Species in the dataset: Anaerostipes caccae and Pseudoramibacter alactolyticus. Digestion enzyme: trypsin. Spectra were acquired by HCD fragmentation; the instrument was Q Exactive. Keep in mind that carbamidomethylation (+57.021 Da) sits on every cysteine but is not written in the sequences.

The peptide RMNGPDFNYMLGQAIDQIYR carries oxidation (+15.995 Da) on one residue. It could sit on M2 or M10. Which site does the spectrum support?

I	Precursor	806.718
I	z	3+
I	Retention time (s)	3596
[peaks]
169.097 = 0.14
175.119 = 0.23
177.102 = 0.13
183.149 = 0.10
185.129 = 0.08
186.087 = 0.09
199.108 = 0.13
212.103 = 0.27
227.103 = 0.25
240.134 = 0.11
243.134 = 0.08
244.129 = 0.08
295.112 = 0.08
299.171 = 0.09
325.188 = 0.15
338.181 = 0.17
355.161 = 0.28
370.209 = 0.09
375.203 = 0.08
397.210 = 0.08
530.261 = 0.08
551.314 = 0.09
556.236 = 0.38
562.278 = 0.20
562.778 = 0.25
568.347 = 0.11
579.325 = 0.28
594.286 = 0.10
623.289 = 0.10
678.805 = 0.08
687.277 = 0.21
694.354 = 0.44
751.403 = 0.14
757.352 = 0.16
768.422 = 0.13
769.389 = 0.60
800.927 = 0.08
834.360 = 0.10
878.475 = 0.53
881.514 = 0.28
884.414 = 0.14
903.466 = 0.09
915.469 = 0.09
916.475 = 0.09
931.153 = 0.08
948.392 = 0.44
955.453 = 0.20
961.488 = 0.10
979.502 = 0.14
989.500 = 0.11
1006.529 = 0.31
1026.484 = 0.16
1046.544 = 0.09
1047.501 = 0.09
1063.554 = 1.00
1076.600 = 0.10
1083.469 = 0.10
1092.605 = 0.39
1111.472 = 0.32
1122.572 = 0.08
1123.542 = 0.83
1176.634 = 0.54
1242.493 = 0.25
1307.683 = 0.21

It is M2, and not M10, that fits b9²⁺ at 556.236, b8 at 948.392 and b9 at 1111.472. The modified residue is M2: RM[Oxidation]NGPDFNYMLGQAIDQIYR.

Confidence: 99%
Peak labels: y1 (175.119), internal-AI (185.129), internal-GQ (186.087), internal-YM (295.112), internal-LGQ (299.171), y2 (338.181), internal-LGQA (370.209), b9²⁺ (556.236), y4 (579.325), b6-CH4SO (623.289), b6 (687.277), y5 (694.354), b7 (834.360), y7 (878.475), b8 (948.392), y8-NH3 (989.500), y8 (1006.529), y9-NH3 (1046.544), y9 (1063.554), a9 (1083.469), b9 (1111.472), y10 (1176.634), b10 (1242.493), y11 (1307.683)